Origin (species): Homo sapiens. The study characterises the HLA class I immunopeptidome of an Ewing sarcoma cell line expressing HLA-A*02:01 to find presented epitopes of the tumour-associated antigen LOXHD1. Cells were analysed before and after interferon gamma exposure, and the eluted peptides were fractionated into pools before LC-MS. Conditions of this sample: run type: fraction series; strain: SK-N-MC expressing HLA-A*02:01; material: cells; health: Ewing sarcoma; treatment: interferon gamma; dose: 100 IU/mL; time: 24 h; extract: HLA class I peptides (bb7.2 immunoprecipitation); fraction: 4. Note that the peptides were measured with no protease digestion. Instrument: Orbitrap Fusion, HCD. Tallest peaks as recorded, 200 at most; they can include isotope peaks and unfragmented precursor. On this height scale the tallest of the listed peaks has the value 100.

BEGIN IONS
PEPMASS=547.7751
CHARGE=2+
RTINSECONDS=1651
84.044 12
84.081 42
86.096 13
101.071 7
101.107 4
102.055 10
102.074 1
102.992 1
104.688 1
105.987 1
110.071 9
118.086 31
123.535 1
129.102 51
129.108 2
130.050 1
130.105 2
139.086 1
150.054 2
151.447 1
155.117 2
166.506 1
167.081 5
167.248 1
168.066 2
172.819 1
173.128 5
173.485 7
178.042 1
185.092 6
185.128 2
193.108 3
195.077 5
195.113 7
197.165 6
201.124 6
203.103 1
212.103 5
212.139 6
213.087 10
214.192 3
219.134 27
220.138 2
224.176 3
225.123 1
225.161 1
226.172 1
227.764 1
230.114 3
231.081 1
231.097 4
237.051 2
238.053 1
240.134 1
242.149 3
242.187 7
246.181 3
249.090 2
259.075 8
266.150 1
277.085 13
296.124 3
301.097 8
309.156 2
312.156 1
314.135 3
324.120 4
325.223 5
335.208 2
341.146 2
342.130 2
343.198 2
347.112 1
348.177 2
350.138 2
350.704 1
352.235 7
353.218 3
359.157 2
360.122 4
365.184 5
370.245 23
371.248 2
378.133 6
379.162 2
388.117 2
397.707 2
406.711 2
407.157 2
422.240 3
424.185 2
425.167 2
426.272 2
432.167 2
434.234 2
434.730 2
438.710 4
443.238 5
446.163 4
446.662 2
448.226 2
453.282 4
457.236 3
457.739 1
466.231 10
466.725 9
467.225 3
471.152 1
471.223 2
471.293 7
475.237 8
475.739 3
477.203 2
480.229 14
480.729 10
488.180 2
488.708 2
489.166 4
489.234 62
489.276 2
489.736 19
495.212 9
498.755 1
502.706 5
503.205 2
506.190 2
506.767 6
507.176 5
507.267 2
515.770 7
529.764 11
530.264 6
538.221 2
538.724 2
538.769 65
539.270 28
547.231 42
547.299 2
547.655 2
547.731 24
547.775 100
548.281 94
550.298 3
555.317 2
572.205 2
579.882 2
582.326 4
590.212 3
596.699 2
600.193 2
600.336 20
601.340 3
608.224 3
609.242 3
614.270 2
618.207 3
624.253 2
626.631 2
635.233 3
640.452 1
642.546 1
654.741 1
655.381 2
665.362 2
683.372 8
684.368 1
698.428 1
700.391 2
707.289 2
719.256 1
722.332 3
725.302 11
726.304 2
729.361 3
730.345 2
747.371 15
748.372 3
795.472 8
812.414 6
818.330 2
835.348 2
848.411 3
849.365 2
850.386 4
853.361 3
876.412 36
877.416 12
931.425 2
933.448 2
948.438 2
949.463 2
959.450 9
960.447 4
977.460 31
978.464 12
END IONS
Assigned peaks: 84.04 imm. E-H2O, 84.08 imm. K-NH3, 86.10 imm. L/I, 101.07 imm. Q, 101.11 a_1, 102.06 imm. E, 102.07 imm. Q iso1, 118.09 y_1, 201.12 y_2-H2O, 203.10 internal-TE-CO, 212.10 internal-QT-H2O, 213.09 internal-TE-H2O, 214.19 a_2, 219.13 y_2, 220.14 y_2 iso1, 224.18 b_2-H2O, 225.16 b_2-NH3, 230.11 internal-QT, 231.10 internal-TE, 242.15 internal-IQ, 242.19 b_2, 249.09 internal-EM(+15.99)-CO, 259.08 internal-EM(+15.99)-H2O, 277.09 internal-EM(+15.99), 341.15 internal-QTE-H2O, 343.20 internal-IQT, 348.18 y_3, 352.24 b_3-H2O, 353.22 b_3-NH3, 359.16 internal-QTE, 360.12 internal-TEM(+15.99)-H2O, 365.18 b_6-H2O^2, 370.25 b_3, 371.25 b_3 iso1, 378.13 internal-TEM(+15.99), 438.71 b_7^2, 453.28 b_4-H2O, 471.29 b_4, 477.20 y_4-H2O, 480.23 b_8-H2O^2, 480.73 b_8-H2O^2 iso1, 489.23 b_8^2, 489.74 b_8^2 iso1, 495.21 y_4, 506.19 internal-QTEM(+15.99), 507.18 internal-TEM(+15.99)E, 538.77 precursor-H2O^2, 539.27 precursor-H2O^2 iso1, 547.78 precursor^2, 548.28 precursor^2 iso1, 582.33 b_5-H2O, 600.34 b_5, 601.34 b_5 iso1, 624.25 y_5, 683.37 b_6-CH4SO, 707.29 y_6-H2O, 725.30 y_6, 726.30 y_6 iso1, 729.36 b_6-H2O, 730.35 b_6-NH3, 747.37 b_6, 748.37 b_6 iso1, 812.41 b_7-CH4SO, 835.35 y_7-H2O, 853.36 y_7, 876.41 b_7, 877.42 b_7 iso1, 948.44 y_8-H2O, 949.46 a_8, 959.45 b_8-H2O, 960.45 b_8-H2O iso1, 977.46 b_8, 978.46 b_8 iso1
Assignment: KIQTEM(+15.99)ETV, 0.99
Formula: C45H79N11O18S | Error: +2.8 ppm | Intensity explained: 66% | Cleavages seen: 7 of 8 | Neutral mass: 1093.536 Da | Order not shown by the fragments: K1-I2